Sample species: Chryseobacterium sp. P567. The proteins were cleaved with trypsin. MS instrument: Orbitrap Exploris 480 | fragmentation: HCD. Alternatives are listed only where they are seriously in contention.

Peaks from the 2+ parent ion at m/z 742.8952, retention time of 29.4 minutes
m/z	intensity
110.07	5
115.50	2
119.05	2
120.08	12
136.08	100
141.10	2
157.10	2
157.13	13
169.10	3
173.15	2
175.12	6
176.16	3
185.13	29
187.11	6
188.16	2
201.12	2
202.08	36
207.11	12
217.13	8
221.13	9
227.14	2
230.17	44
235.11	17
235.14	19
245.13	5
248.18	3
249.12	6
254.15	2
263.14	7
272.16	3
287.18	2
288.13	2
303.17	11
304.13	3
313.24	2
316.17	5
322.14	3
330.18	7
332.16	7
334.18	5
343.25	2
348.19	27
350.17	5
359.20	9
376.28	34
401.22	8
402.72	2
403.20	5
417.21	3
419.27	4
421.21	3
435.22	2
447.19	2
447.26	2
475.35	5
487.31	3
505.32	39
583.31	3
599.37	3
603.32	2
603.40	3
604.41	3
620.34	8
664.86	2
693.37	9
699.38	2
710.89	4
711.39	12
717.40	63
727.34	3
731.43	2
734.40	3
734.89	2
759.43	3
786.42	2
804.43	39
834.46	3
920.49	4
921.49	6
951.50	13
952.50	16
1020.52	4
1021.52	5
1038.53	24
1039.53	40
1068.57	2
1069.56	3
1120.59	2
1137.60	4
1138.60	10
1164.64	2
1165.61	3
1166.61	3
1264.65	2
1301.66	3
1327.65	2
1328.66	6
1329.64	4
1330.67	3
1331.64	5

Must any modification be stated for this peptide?
Modified: yes (a TMT 6/10/11-plex tag on K11).

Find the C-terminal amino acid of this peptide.
Residue: lysine (K).

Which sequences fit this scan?
IAYVSFSPDEK[TMT6plex]
ID confidence: almost certain

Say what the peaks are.
376.28 -> y1; 505.32 -> y2; 620.34 -> y3; 717.40 -> y4; 804.43 -> y5; 402.72 -> y5²⁺; 951.50 -> y6; 1038.53 -> y7; 1137.60 -> y8; 185.13 -> b2; 348.19 -> b3; 447.26 -> b4; 487.31 -> y2-H2O; 603.32 -> y3-NH3; 699.38 -> y4-H2O; 786.42 -> y5-H2O; 1020.52 -> y7-H2O; 330.18 -> b3-H2O; 157.13 -> a2; 419.27 -> a4; 169.10 -> internal-VS-H2O; 187.11 -> internal-VS; 207.11 -> internal-AY-CO; 235.11 -> internal-AY; 235.14 -> internal-YV-CO; 263.14 -> internal-YV; 304.13 -> internal-SFS-H2O; 322.14 -> internal-SFS; 332.16 -> internal-FSP; 334.18 -> internal-AYV; 350.17 -> internal-YVS; 421.21 -> internal-AYVS; 447.19 -> internal-FSPD; 120.08 -> imm(F); 136.08 -> imm(Y); 230.17 -> intact tag